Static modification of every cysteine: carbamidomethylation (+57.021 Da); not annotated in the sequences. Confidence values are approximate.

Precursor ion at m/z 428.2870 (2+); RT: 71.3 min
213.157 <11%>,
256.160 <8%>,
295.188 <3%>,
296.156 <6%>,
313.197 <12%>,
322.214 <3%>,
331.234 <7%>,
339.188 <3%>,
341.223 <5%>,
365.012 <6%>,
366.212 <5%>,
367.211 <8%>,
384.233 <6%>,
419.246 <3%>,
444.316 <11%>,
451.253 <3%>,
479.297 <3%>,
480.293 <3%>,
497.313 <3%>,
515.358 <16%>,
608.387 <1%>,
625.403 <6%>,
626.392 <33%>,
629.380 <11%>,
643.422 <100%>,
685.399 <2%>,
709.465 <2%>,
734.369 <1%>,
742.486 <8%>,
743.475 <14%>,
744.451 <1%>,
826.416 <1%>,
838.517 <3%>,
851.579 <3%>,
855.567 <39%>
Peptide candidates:
- LVQALALK	firm, 99%
Mods: none; Theoretical neutral mass: 854.5589 Da; Explained intensity: 67%; Cleavages seen: 6 of 7; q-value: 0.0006; Observed mass: 854.559 Da; Residues the ladder does not order: A6-L7
Peak identities:
331.23  y3
444.32  y4
515.36  y5
643.42  y6
322.21  y6²⁺
742.49  y7
213.16  b2
341.22  b3
709.47  b7
626.39  y6-NH3
855.57  prec

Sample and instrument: The sample was prepared from Xenopus laevis. Recorded for this sample: material: chromatin immunoprecipitate from sperm nuclei replicated in egg extract; extract: formaldehyde cross-linked chromatin immunoprecipitation, in-gel tryptic digest. Protease used: trypsin. MS used: TripleTOF 4600.